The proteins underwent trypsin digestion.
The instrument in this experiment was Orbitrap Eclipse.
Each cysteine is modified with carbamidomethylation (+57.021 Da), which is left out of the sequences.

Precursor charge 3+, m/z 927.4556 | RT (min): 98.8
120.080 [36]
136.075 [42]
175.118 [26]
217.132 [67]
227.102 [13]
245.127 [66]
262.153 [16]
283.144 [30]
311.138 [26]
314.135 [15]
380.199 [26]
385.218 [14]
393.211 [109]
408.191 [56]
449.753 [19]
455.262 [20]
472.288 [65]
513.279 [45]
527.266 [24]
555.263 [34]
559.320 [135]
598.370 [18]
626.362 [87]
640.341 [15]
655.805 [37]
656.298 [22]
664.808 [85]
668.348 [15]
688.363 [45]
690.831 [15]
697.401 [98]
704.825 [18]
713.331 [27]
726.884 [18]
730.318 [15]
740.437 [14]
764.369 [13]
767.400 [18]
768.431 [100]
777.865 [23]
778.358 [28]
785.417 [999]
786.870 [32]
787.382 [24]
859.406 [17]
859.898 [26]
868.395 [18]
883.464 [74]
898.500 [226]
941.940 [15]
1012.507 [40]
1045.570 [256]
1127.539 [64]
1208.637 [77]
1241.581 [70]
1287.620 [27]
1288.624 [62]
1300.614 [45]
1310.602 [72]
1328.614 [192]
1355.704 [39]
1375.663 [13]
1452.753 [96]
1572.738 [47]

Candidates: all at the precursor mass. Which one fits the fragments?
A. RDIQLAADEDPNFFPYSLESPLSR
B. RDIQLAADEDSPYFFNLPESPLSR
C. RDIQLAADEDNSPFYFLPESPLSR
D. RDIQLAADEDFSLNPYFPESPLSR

Chosen: C (RDIQLAADEDNSPFYFLPESPLSR).

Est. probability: 99%
Ions assigned:
175.118 → y1 +R
262.153 → y2 +S
472.288 → y4 +PL
559.320 → y5 +S
688.363 → y6 +E
785.417 → y7 +P
393.211 → y7²⁺
898.500 → y8 +L
449.753 → y8²⁺
1045.570 → y9 +F
1208.637 → y10 +Y
1355.704 → y11 +F
1452.753 → y12 +P
726.884 → y12²⁺
385.218 → b3 +RDI
513.279 → b4 +Q
626.362 → b5 +L
697.401 → b6 +A
768.431 → b7 +A
883.464 → b8 +D
1012.507 → b9 +E
1127.539 → b10 +D
1241.581 → b11 +N
1328.614 → b12 +S
664.808 → b12²⁺
713.331 → b13²⁺ +P
1572.738 → b14 +F
786.870 → b14²⁺
868.395 → b15²⁺ +Y
941.940 → b16²⁺ +F
245.127 → y2-NH3
455.262 → y4-NH3
767.400 → y7-H2O
555.263 → b10-H2O²⁺
1310.602 → b12-H2O
655.805 → b12-H2O²⁺
656.298 → b12-NH3²⁺
704.825 → b13-NH3²⁺
777.865 → b14-H2O²⁺
778.358 → b14-NH3²⁺
859.406 → b15-H2O²⁺
859.898 → b15-NH3²⁺
598.370 → a5
740.437 → a7
1300.614 → a12
227.102 → PE internal
283.144 → FY-CO internal
311.138 → FY internal
314.135 → PES internal
408.191 → PFY internal
668.348 → PFYFL internal
120.080 → imm(F)
136.075 → imm(Y)